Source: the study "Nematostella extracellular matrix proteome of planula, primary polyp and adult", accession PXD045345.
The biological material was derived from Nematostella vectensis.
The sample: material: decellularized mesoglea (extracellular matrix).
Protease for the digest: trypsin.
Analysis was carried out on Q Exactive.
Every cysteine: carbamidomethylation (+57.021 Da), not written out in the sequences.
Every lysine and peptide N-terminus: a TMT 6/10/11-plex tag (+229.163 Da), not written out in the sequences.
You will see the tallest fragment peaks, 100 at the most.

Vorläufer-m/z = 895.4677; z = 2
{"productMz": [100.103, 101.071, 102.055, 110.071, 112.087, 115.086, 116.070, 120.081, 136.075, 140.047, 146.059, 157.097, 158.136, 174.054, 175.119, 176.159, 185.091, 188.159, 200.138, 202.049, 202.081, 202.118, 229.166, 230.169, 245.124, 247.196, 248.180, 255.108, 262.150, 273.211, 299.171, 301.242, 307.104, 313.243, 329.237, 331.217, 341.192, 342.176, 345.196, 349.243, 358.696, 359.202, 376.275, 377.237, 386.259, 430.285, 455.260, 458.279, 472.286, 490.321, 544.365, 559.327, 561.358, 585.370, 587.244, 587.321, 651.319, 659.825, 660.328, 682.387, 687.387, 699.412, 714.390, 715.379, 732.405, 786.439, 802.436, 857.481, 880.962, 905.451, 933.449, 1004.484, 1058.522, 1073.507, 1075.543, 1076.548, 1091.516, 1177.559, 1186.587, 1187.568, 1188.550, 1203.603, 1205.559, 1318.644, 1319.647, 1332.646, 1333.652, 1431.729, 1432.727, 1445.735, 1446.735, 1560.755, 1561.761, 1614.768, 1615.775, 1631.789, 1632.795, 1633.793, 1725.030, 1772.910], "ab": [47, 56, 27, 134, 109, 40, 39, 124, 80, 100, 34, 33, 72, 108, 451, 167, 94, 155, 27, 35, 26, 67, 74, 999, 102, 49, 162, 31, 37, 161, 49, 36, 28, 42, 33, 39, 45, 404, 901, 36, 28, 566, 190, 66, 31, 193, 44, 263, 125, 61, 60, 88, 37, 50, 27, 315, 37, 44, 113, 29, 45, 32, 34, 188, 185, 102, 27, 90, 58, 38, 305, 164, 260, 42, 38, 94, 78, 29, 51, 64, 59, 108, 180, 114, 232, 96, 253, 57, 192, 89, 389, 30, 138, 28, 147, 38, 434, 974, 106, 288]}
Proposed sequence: DIEQW[Dioxidation]ASNLLPSR (fairly high)
Modified residues: dioxidation on W5 | Bonds covered: 12 of 12 | Taxon: Nematostella vectensis | Measured neutral mass: 1788.921 Da
Peak labels:
whole tag	230.169
b1	345.196
y3	359.202
y1	175.119
y3-NH3	342.176
b3	587.321
b5	933.449
b2	458.279
y9-NH3	1058.522
a2	430.285
b4	715.379
b8	1205.559
b6	1004.484
y4	472.286
b9	1318.644
immonium R-NH3	112.087
y10	1203.603
y7	786.439
y2-NH3	245.124
y11	1332.646
PS internal	185.091
y8	857.481
y12	1445.735
a3	559.327
b7	1091.516
b10	1431.729
immonium Q	101.071
y10-NH3	1186.587
y5	585.370
y3-H2O	341.192
a4	687.387
y4-NH3	455.260
b7-H2O	1073.507
y9	1075.543
a5	905.451
y2	262.150
PS-CO internal	157.097
y6	699.412
a8	1177.559
y6-NH3	682.387
immonium E	102.055
SN internal	202.081